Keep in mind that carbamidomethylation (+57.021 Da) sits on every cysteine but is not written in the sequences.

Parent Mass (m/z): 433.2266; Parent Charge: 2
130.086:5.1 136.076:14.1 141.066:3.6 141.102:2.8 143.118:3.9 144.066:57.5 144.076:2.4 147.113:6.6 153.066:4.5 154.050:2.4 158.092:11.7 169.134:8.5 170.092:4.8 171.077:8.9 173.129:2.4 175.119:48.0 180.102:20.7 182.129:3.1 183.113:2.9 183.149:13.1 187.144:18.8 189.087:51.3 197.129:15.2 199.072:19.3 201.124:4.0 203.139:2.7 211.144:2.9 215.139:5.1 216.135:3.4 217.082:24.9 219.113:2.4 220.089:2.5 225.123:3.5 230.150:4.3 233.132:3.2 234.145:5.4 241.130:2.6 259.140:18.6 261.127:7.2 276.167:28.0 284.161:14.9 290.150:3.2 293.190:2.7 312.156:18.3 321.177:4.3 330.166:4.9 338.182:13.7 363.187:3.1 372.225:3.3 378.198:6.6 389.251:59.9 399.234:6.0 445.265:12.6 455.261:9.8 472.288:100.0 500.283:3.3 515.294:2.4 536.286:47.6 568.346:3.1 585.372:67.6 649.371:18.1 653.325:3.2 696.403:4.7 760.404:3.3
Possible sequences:
* DTLM(+15.99)ITR | firm, 99%
Mods: oxidation on M4
Explained intensity: 66%
Bonds covered: 5 of 6
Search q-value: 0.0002
Observed mass: 864.439 Da
Residues the ladder does not order: D1-T2
Fragment ions:
| m/z | ion |
|---|---|
| 158.09 | y1-NH3 |
| 175.12 | y1 |
| 187.14 | TL-CO internal |
| 189.09 | a2 |
| 197.13 | TL-H2O internal |
| 199.07 | b2-H2O |
| 215.14 | TL internal |
| 217.08 | b2 |
| 233.13 | LM(+15.99)-CO internal |
| 259.14 | y2-NH3 |
| 261.13 | LM(+15.99) internal |
| 276.17 | y2 |
| 312.16 | b3-H2O |
| 330.17 | b3 |
| 372.23 | y3-NH3 |
| 389.25 | y3 |
| 472.29 | y4-CH4SO |
| 536.29 | y4 |
| 585.37 | y5-CH4SO |
| 649.37 | y5 |

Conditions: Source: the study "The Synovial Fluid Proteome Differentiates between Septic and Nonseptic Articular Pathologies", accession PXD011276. The sample material stems from Equus caballus. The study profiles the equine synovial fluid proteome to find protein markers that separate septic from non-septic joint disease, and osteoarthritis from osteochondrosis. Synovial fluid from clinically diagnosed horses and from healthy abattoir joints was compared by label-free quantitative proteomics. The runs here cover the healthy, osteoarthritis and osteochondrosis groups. Sample conditions: material: synovial fluid; health: osteoarthritis; extract: ProteoMiner low-abundance protein enrichment, on-bead tryptic digest. Proteolysis: trypsin. The mass spectrometer used for acquisition was Q Exactive.